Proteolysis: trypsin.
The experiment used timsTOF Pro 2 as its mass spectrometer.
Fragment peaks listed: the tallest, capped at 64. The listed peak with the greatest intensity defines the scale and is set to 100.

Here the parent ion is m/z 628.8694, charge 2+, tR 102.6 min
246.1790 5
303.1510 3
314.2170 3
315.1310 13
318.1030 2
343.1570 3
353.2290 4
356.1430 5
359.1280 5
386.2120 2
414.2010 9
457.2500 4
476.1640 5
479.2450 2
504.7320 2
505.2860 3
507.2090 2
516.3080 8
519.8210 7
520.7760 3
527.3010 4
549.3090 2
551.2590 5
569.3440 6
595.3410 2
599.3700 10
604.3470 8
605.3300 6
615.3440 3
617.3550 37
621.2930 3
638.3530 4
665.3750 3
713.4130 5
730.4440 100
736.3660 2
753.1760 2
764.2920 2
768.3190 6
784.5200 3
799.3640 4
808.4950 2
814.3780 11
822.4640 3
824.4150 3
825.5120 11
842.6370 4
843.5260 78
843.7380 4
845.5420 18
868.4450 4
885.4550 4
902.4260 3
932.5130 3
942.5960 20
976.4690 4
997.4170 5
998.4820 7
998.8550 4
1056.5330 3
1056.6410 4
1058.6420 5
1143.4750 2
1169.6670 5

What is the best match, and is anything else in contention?
AENVLLTVLER (confidence 90%)

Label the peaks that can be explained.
{"730.4440": "y6", "843.5260": "y7", "617.3550": "y5", "942.5960": "y8", "315.1310": "b3", "825.5120": "y7-H2O", "414.2010": "b4", "516.3080": "y4", "519.8210": "y9-H2O²⁺", "713.4130": "y6-NH3", "1056.6410": "y9", "822.4640": "b8-H2O"}